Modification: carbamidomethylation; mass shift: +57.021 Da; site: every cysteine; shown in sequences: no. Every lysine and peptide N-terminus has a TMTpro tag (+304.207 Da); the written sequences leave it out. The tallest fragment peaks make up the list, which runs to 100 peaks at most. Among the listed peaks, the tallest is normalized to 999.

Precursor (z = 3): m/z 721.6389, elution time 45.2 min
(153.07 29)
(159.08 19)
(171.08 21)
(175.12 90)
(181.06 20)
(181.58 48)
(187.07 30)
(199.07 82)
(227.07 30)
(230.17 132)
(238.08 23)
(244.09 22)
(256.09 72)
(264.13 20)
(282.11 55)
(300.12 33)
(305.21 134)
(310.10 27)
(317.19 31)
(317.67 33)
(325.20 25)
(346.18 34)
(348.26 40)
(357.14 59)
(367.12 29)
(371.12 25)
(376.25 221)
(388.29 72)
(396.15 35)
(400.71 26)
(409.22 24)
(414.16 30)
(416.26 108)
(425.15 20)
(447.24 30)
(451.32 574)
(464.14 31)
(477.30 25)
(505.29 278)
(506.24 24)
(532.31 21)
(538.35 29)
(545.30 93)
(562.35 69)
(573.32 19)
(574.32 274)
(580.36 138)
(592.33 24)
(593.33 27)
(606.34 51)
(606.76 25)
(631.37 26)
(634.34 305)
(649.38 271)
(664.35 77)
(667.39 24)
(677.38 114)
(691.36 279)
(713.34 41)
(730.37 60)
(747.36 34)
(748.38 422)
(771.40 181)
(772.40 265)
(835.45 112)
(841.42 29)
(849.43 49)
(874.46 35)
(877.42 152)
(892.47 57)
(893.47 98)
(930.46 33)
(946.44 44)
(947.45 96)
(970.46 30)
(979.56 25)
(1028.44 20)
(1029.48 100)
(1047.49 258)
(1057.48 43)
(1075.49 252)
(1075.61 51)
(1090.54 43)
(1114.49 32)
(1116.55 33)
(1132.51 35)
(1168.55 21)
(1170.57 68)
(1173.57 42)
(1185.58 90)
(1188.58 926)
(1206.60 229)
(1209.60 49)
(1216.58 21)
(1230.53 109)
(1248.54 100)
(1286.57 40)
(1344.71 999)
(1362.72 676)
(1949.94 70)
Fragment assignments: 244.09: internal EGG, 305.21: tag ion, 325.20: y3-H3PO4++, 348.26: a1, 376.25: b1, 451.32: y1, 477.30: a2, 505.29: b2, 562.35: y2-H2O, 580.36: y2, 606.34: a3, 634.34: b3, 649.38: y3-H3PO4, 691.36: b4, 730.37: b5-H2O, 747.36: y3, 748.38: b5, 835.45: y5-H3PO4, 849.43: a6, 877.42: b6, 892.47: y6-H3PO4, 946.44: b7-H3PO4, 1075.49: b8-H3PO4, 1132.51: b9-H3PO4
Peptide matches:
1. AEEGGES(ph)EGDAS(ph)EK (0.99)
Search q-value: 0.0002
Protein match: 17S U2 SnRNP complex component HTATSF1 (Htatsf1, Q8BGC0)
Position in protein: 435-448
Species: Mus musculus
Observed mass: 2161.895 Da

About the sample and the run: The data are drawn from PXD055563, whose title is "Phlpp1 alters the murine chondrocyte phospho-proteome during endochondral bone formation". The sample was prepared from Mus musculus. Experimental condition: material: chondrocytes; extract: phosphopeptide enriched (Fe-NTA); fraction: 10. The enzyme used for digestion was trypsin. Acquisition was done on Orbitrap Fusion Lumos.